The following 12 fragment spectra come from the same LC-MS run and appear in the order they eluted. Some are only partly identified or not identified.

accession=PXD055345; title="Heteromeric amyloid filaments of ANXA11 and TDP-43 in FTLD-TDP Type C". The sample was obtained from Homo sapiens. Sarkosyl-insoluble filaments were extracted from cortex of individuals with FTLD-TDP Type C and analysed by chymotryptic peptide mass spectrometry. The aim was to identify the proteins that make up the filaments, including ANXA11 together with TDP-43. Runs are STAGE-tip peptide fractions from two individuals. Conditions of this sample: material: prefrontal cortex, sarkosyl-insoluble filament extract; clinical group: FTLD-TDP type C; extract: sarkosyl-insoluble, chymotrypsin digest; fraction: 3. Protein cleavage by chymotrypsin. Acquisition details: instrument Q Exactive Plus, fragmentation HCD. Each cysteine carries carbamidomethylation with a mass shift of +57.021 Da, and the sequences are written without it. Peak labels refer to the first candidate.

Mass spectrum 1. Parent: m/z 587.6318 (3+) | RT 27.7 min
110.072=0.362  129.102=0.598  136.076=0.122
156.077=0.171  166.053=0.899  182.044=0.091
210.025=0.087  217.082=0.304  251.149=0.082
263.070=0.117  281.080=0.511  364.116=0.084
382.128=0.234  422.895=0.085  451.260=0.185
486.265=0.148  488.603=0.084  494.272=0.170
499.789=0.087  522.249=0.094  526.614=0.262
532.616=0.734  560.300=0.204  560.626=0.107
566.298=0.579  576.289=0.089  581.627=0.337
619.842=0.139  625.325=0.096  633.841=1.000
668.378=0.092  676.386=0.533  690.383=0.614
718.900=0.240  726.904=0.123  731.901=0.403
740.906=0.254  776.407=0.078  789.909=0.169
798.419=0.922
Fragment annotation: 633.841 (b10 2+), 798.419 (b13 2+), 166.053 (y1), 690.383 (b11 2+), 566.298 (precursor-CH4SO 3+), 281.080 (y2), 731.901 (b12-H2O 2+), 110.072 (immonium H), 581.627 (precursor-H2O 3+), 217.082 (y2-CH4SO), 740.906 (b12 2+), 382.128 (y3), 789.909 (b13-NH3 2+), 486.265 (b4), 263.070 (y2-H2O), 625.325 (b10-NH3 2+), 499.789 (b8 2+), 364.116 (y3-H2O), 251.149 (int HI)
Proposed peptide: ITRDKVERMHITDM[Oxidation] - 0.90
Elemental formula: C72H125N23O24S2; Theoretical neutral mass: 1759.8709 Da; Share of listed intensity explained: 63%; Source protein: NADH dehydrogenase [ubiquinone] 1 alpha subcomplex subunit 9, mitochondrial (NDUFA9, Q16795)

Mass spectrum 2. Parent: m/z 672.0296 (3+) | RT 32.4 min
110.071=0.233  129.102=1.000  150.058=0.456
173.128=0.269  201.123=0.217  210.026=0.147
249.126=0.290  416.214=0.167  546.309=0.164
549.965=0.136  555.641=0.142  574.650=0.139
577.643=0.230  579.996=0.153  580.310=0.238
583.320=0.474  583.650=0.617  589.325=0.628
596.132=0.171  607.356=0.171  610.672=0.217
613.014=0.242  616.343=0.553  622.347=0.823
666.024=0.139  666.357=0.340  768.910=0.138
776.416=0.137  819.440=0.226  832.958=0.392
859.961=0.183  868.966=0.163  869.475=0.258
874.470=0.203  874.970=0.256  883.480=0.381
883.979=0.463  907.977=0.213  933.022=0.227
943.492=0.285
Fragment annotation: 883.979 (b15 2+ M+1), 150.058 (y1), 832.958 (b14 2+), 883.480 (b15 2+), 666.357 (precursor-NH3 3+), 249.126 (y2), 943.492 (y16 2+), 874.970 (b15-NH3 2+), 110.071 (immonium H), 933.022 (b16 2+), 907.977 (y15 2+), 874.470 (b15-H2O 2+), 416.214 (b4), 666.024 (precursor-H2O 3+), 776.416 (b13 2+)
Proposed peptide: KATDQEKSRKLHELTVM - 0.90
Elemental formula: C85H148N26O28S; Theoretical neutral mass: 2013.0677 Da; Share of listed intensity explained: 35%; Source protein: Kinesin-1 heavy chain (KIF5B, P33176)

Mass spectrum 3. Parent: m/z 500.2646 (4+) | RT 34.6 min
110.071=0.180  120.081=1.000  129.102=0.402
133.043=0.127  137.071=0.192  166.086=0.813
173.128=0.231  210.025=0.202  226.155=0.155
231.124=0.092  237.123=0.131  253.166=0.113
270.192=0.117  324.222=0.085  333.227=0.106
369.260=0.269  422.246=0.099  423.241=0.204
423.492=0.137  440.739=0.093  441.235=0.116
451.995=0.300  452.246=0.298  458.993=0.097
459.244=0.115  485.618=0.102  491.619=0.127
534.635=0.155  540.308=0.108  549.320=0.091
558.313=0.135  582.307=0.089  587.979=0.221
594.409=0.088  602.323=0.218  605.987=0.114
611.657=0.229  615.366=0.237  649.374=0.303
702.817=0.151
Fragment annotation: 120.081 (immonium F), 166.086 (y1), 369.260 (b3), 615.366 (b11 2+), 611.657 (b16 3+), 587.979 (b15 3+), 110.071 (immonium H), 534.635 (b14 3+), 226.155 (int PK), 702.817 (y12 2+), 237.123 (y2), 133.043 (immonium C(cam)), 491.619 (b13 3+), 270.192 (b2), 253.166 (b2-NH3), 333.227 (b6 2+), 594.409 (b5), 324.222 (b6-H2O 2+)
Proposed peptide: IRVPKAGDRVHKDECAF - 0.99
Elemental formula: C86H140N28O25S; Theoretical neutral mass: 1997.0265 Da; Share of listed intensity explained: 54%; Source protein: Ubiquitin carboxyl-terminal hydrolase 5 (USP5, P45974)

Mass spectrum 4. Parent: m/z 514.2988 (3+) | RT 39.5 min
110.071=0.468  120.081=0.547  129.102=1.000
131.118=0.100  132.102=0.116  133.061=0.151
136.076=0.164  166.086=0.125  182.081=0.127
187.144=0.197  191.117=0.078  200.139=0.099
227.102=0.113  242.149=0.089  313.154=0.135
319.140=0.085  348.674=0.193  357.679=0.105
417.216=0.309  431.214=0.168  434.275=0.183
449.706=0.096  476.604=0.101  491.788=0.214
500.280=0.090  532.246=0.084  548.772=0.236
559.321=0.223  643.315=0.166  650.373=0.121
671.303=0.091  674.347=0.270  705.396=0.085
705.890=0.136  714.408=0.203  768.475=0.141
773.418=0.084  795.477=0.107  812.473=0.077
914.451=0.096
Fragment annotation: 674.347 (y7), 559.321 (y6), 491.788 (b8 2+), 714.408 (y13 2+), 434.275 (b7 2+), 768.475 (b6), 705.890 (y13-NH3 2+), 650.373 (y12 2+), 132.102 (y1), 476.604 (y13 3+), 242.149 (b2), 705.396 (b13 2+), 773.418 (y8)
Proposed peptide: LQERIKVN[Deamidated]GKAGNL - 0.90
Elemental formula: C66H117N21O21; Theoretical neutral mass: 1539.8733 Da; Share of listed intensity explained: 27%; Source protein: Large ribosomal subunit protein eL22 (RPL22, P35268)

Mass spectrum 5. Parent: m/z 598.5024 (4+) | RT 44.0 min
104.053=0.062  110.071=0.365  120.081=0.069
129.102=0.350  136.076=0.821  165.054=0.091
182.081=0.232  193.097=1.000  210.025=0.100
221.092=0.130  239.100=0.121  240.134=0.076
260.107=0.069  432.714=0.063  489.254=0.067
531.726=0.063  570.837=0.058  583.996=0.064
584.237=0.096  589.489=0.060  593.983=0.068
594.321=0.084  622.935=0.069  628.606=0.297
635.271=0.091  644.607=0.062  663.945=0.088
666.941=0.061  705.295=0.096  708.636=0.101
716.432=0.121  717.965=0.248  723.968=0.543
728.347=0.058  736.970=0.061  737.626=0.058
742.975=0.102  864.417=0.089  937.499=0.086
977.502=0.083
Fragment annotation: 193.097 (a2), 136.076 (immonium Y), 723.968 (y20 3+), 110.071 (immonium H), 628.606 (y17 3+), 717.965 (b20 3+), 182.081 (y1), 221.092 (b2), 239.100 (y2), 120.081 (immonium F), 583.996 (y21 4+), 104.053 (immonium M), 736.970 (b21 3+), 666.941 (y18 3+)
Proposed peptide: GYGNDGFDDRMRDGRGMGGHGY as its M+1 isotope - 0.60 / none of these - 0.40

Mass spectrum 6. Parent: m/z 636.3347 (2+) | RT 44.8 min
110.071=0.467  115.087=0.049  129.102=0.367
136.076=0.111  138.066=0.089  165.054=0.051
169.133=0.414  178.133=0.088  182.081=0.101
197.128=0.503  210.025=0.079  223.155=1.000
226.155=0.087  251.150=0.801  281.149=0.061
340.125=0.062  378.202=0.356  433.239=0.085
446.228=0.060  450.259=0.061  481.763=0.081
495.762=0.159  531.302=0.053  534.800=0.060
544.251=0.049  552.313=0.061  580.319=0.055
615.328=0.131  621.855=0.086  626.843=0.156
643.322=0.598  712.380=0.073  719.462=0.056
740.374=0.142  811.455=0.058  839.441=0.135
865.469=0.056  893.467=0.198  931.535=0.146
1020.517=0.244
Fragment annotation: 223.155 (a2), 251.150 (b2), 643.322 (int PKASCV), 197.128 (int VP), 110.071 (immonium H), 169.133 (int VP-CO), 378.202 (y3), 1020.517 (y9), 893.467 (b8), 495.762 (b9 2+), 136.076 (immonium Y), 182.081 (y1), 226.155 (int PK), 281.149 (y2), 865.469 (a8), 544.251 (int PKASC)
Proposed peptide: HIPKASCVPVY as its M+1 isotope - 0.85 / none of these - 0.15
Elemental formula: C58H91N15O15S; Theoretical neutral mass: 1269.6540 Da; Share of listed intensity explained: 69%; Source protein: Sarcosine dehydrogenase, mitochondrial (SARDH, Q9UL12)

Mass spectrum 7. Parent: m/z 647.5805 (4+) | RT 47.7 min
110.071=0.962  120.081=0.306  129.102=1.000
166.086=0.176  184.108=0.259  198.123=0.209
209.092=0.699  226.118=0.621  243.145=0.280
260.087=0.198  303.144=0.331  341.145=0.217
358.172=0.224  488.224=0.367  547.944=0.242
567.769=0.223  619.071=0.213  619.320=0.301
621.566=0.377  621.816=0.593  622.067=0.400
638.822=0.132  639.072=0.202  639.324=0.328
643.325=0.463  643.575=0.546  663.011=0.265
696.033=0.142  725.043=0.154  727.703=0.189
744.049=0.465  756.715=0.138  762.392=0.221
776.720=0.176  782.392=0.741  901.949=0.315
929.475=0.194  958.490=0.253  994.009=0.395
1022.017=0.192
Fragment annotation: 110.071 (immonium H), 782.392 (y21 3+), 226.118 (b2-NH3), 643.575 (precursor-NH3 4+ M+1), 744.049 (y20 3+), 643.325 (precursor-NH3 4+), 994.009 (y17 2+), 488.224 (y4), 303.144 (y2), 639.324 (y16 3+), 901.949 (y15 2+), 120.081 (immonium F), 619.320 (y22 4+ M+1), 243.145 (b2), 663.011 (y17 3+), 958.490 (y16 2+), 358.172 (b3), 567.769 (y9 2+), 762.392 (b21 3+), 341.145 (b3-NH3), 619.071 (y22 4+), 260.087 (int DGS), 166.086 (y1), 725.043 (y19 3+), 696.033 (y18 3+)
Proposed peptide: NKDGSVAIASKPREVREFN[Deamidated]GQHF - 0.90
Elemental formula: C112H175N35O36; Theoretical neutral mass: 2586.2939 Da; Share of listed intensity explained: 64%; Source protein: Succinyl-CoA:3-ketoacid coenzyme A transferase 1, mitochondrial (OXCT1, P55809)

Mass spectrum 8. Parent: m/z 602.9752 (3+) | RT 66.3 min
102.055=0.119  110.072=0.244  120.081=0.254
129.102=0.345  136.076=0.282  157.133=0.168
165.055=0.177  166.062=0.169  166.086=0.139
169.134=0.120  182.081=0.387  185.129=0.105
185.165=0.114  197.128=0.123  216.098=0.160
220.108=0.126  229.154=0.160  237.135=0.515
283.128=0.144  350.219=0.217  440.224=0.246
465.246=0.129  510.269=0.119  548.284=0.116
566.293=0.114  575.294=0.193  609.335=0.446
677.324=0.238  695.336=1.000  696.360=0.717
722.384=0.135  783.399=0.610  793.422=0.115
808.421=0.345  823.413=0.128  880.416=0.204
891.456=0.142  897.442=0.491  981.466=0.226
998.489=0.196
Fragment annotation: 695.336 (b6), 696.360 (y6), 783.399 (y7), 237.135 (b2), 897.442 (y8), 609.335 (y5), 182.081 (y1), 808.421 (b7), 136.076 (immonium Y), 440.224 (y8-H2O 2+), 110.072 (immonium H), 677.324 (b6-H2O), 981.466 (y9-NH3), 350.219 (b3), 880.416 (y8-NH3), 998.489 (y9), 216.098 (int TN), 283.128 (y2), 891.456 (b8-H2O), 465.246 (b4), 102.055 (immonium E), 548.284 (b5-H2O), 566.293 (b5)
Proposed peptide: VHLDTEITNSSGRITY as its M+1 isotope - 0.99
Elemental formula: C77H124N22O28; Theoretical neutral mass: 1804.8955 Da; Share of listed intensity explained: 73%; Source protein: Membrane-associated phosphatidylinositol transfer protein 3 (PITPNM3, Q9BZ71)

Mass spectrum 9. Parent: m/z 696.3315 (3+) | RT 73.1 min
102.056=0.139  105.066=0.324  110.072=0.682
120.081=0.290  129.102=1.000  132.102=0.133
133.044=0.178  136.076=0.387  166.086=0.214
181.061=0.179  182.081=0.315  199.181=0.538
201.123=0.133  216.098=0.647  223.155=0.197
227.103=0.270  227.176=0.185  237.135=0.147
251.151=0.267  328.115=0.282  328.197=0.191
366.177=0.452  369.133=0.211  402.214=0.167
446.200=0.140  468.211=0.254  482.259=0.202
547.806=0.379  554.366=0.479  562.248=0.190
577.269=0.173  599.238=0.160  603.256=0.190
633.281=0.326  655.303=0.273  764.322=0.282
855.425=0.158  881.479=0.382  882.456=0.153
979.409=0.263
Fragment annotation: 110.072 (immonium H), 199.181 (a2), 554.366 (b5), 881.479 (b8), 633.281 (y5), 120.081 (immonium F), 328.115 (int PDD), 764.322 (y6), 979.409 (y8), 166.086 (y1), 369.133 (int ACH), 328.197 (int KAQ), 562.248 (y4), 603.256 (y10 2+), 227.176 (b2), 133.044 (immonium C(cam)), 402.214 (y3), 102.056 (immonium E)
Proposed peptide: LIKAQPDDPESQMACHVF as its M+1 isotope - 0.99
Elemental formula: C90H140N24O29S2; Theoretical neutral mass: 2084.9659 Da; Share of listed intensity explained: 45%; Source protein: TBC1 domain family member 4 (TBC1D4, O60343)

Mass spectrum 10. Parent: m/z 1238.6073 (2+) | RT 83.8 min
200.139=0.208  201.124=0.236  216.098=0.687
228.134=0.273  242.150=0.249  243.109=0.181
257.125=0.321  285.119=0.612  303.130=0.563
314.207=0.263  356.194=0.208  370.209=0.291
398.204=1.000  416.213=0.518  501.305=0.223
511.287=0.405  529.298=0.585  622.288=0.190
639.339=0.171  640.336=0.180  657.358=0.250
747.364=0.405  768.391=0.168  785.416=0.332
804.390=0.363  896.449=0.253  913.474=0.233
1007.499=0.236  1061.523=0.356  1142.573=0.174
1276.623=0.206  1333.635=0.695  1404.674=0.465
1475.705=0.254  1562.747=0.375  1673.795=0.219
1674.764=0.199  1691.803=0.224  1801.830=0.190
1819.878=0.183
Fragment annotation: 398.204 (b4-H2O), 1333.635 (y13), 216.098 (b2), 285.119 (b3-H2O), 529.298 (b5), 303.130 (b3), 416.213 (b4), 1404.674 (y14), 747.364 (y7), 511.287 (b5-H2O), 1562.747 (y16), 804.390 (y8), 1061.523 (y10), 785.416 (b7), 257.125 (int QQ), 370.209 (int LQQ), 228.134 (int NL), 314.207 (int SLL), 1475.705 (y15), 896.449 (b8-NH3), 657.358 (b6), 242.150 (int LQ), 201.124 (int SL), 913.474 (b8), 501.305 (a5), 1673.795 (y17-NH3), 356.194 (int GANL), 200.139 (int NL-CO), 1276.623 (y12), 1801.830 (y18-NH3), 243.109 (int GAN), 640.336 (b6-NH3), 1142.573 (b11), 639.339 (b6-H2O), 768.391 (b7-NH3)
Proposed peptide: SQSLLQQQSAAGSQKEGPEGANLF as its M+1 isotope - 0.99
Elemental formula: C104H167N31O39; Theoretical neutral mass: 2474.2037 Da; Share of listed intensity explained: 92%; Source protein: CUGBP Elav-like family member 2 (CELF2, O95319)

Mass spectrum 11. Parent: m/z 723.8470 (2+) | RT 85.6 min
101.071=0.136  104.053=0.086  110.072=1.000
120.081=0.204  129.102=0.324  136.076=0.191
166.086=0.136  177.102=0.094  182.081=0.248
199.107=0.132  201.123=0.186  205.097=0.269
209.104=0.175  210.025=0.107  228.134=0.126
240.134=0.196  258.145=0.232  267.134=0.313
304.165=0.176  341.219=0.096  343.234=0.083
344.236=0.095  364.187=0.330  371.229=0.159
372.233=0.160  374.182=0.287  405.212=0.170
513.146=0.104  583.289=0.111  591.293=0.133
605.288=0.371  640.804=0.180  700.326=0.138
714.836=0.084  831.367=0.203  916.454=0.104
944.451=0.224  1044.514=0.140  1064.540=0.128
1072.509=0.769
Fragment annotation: 110.072 (immonium H), 1072.509 (b9), 605.288 (b10 2+), 374.182 (y3), 944.451 (b8), 120.081 (immonium F), 831.367 (b7), 640.804 (b11 2+), 209.104 (int HA), 1044.514 (a9), 700.326 (b6), 166.086 (y1), 101.071 (immonium Q), 916.454 (a8), 104.053 (immonium M), 714.836 (precursor-NH3 2+)
Proposed peptide: RDIGEEMLQHAF as its M+1 isotope - 0.99
Elemental formula: C62H96N18O20S; Theoretical neutral mass: 1444.6769 Da; Share of listed intensity explained: 50%; Source protein: Kinesin-like protein KIF1A (KIF1A, Q12756)

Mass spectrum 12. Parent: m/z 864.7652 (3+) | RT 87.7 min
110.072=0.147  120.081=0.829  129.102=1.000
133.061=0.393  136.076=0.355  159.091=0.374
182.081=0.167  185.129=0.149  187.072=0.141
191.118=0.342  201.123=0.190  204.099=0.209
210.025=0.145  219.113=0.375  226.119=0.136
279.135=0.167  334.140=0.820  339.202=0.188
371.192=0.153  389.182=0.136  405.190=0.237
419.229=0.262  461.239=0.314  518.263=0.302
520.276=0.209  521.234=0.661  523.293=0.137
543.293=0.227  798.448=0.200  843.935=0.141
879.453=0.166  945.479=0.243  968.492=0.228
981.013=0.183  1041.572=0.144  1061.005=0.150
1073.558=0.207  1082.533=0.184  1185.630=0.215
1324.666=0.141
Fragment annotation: 120.081 (immonium F), 136.076 (immonium Y), 182.081 (y1), 1061.005 (y19 2+), 110.072 (immonium H), 1041.572 (b10-H2O), 523.293 (y5)
Proposed peptide: AAKTVFEALQAPACHENMVKVGGY as its M+1 isotope - 0.45 / GELFANQRRFPGHLFWDFQIN - 0.20 / none of these - 0.35
More than one peptide fits the precursor and some of the fragments.